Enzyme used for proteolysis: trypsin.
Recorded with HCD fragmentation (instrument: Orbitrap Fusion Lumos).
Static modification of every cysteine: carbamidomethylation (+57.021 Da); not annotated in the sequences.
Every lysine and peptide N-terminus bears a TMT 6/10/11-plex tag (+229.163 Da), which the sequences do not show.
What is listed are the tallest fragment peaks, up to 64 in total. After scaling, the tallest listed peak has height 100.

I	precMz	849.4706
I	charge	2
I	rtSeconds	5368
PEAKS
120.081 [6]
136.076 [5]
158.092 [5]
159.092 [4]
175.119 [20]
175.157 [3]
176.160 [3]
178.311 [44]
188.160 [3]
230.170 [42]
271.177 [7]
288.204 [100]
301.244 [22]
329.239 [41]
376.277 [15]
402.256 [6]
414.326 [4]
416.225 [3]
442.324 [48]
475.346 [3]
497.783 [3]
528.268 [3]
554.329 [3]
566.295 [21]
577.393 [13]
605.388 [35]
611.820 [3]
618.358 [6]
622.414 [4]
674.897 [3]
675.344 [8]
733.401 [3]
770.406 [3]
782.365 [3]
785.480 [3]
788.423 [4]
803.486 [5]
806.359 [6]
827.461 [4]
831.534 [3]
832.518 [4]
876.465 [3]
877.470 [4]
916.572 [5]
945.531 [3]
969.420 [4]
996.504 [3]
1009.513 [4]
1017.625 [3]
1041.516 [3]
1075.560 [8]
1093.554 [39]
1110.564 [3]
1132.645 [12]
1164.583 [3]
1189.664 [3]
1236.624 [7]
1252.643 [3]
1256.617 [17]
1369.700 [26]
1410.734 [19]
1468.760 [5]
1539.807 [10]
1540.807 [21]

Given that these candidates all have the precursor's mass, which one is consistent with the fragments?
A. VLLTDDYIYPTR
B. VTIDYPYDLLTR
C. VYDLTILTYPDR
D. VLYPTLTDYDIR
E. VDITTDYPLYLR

Option: D; peptide: VLYPTLTDYDIR. b and y ions that find a matching peak: 5 for A, 4 for B, 4 for C, 16 for D and 5 for E.

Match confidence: 99%
Peaks accounted for: {"175.119": "y1", "288.204": "y2", "566.295": "y4", "782.365": "y6", "996.504": "y8", "1093.554": "y9", "1256.617": "y10", "1369.700": "y11", "329.239": "b1", "442.324": "b2", "605.388": "b3", "803.486": "b5", "916.572": "b6", "1017.625": "b7", "1132.645": "b8", "1410.734": "b10", "158.092": "y1-NH3", "271.177": "y2-NH3", "785.480": "b5-H2O", "301.244": "a1", "414.326": "a2", "577.393": "a3", "528.268": "internal PTLTD", "136.076": "immonium Y", "230.170": "cleaved tag"}
Probable second peptide in the scan: TAPFSDLNFAAAANHLSATPGSR/3 at m/z 849.11, with b2 402.256, y4 416.225, y7 675.344, y8 788.423, b8 1075.560, y11 1110.564, y13 1252.643